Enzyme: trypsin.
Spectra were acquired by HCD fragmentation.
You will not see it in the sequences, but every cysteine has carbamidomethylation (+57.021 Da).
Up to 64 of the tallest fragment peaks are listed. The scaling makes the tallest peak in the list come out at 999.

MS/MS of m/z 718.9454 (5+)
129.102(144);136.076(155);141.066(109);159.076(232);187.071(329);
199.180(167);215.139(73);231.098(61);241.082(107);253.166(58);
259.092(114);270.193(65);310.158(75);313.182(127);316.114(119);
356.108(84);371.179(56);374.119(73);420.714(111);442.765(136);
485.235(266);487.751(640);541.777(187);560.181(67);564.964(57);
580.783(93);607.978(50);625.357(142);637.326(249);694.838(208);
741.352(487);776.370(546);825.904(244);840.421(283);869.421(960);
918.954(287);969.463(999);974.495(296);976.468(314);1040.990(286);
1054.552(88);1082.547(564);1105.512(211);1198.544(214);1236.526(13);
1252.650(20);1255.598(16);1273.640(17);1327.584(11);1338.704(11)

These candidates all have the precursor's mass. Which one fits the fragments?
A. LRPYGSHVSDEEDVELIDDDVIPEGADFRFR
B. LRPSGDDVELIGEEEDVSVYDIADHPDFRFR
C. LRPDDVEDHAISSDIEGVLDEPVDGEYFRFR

B, which is LRPSGDDVELIGEEEDVSVYDIADHPDFRFR. Matched b and y ions: 3 for A, 26 for B and 5 for C.

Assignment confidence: 0.99
Matched peaks: 136.08 -> imm Y, 159.08 -> GE-CO internal, 187.07 -> GE internal, 231.10 -> EE-CO internal, 241.08 -> EE-H2O internal, 253.17 -> b2-NH3+, 259.09 -> EE internal, 270.19 -> b2+, 313.18 -> y4++, 316.11 -> GEE internal, 356.11 -> EED-H2O internal, 371.18 -> b7++, 374.12 -> EED internal, 420.71 -> b8++, 485.24 -> b9++, 487.75 -> y7++, 541.78 -> b10++, 580.78 -> y9++, 625.36 -> y4+, 637.33 -> y10++, 694.84 -> y11++, 741.35 -> b7+, 776.37 -> y12++, 825.90 -> y13++, 840.42 -> b8+, 869.42 -> y14++, 918.95 -> y15++, 969.46 -> b9+, 974.50 -> y7+, 976.47 -> y16++, 1040.99 -> y17++, 1054.55 -> a10+, 1082.55 -> b10+, 1105.51 -> y18++, 1198.54 -> y20++, 1252.65 -> b12+, 1273.64 -> y10+